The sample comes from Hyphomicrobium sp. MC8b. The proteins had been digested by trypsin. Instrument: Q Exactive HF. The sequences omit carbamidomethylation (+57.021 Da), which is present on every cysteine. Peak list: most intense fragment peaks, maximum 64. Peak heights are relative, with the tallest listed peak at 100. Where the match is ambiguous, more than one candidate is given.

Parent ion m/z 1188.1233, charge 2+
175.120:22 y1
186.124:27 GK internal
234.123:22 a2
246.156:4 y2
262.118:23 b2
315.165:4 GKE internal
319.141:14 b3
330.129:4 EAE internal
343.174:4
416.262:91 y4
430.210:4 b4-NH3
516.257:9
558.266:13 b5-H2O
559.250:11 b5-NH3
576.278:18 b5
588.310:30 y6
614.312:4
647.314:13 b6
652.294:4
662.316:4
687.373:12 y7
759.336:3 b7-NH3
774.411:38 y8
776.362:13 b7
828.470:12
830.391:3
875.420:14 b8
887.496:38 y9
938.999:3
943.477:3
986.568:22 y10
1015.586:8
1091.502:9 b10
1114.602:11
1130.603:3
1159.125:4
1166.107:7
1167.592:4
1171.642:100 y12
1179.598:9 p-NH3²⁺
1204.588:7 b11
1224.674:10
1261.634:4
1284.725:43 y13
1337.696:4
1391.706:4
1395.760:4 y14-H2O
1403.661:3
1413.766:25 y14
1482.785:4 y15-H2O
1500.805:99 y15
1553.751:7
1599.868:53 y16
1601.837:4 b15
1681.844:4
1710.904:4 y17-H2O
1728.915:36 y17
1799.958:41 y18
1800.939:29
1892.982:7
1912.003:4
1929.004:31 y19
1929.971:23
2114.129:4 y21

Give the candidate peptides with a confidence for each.
NFGKEAEVSEIGQVLSVGDGIAR (90%)

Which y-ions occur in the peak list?
y1, y2, y4, y6, y7, y8, y9, y10, y12, y13, y14, y15, y16, y17, y18, y19 and y21.

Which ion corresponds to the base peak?
Peak at m/z 1171.642, assigned y12: the last 12 residues (GQVLSVGDGIAR), charge 1+.

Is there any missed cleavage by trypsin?
Missed cleavage count: 1; located after K4.

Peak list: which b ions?
b2, b3, b5, b6, b7, b8, b10, b11 and b15.